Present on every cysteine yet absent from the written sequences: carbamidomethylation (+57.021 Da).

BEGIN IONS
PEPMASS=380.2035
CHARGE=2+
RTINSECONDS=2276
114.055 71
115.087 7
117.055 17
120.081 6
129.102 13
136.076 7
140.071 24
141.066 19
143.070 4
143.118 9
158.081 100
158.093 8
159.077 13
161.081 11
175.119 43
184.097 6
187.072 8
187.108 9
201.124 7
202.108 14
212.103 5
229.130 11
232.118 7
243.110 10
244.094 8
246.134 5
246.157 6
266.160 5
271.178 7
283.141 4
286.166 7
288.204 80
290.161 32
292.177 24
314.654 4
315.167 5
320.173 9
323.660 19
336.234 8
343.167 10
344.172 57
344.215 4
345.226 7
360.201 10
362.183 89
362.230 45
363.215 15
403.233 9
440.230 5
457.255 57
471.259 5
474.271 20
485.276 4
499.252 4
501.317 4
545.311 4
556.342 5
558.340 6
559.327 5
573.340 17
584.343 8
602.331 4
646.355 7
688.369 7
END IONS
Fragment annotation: y1+ (175.119) | y2+ (288.204) | y3+ (403.233) | y4+ (474.271) | y5+ (573.340) | y6+ (688.369) | b2+ (187.072) | y1-NH3+ (158.093) | y2-NH3+ (271.178) | y4-NH3++ (229.130) | a2+ (159.077)
Rank 1: ADVADLR
Conf.: 99%
Modifications: none
Chemical formula: C31H54N10O12
Theoretical neutral mass: 758.3923 Da
Intensity explained: 21%
Bond coverage: 6 of 6
Protein's organism: Mycobacterium tuberculosis
Neutral mass: 758.392 Da

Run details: The sample is from Mycobacterium tuberculosis H37Rv. Cleavage enzyme: trypsin. Acquisition was done on Orbitrap Eclipse.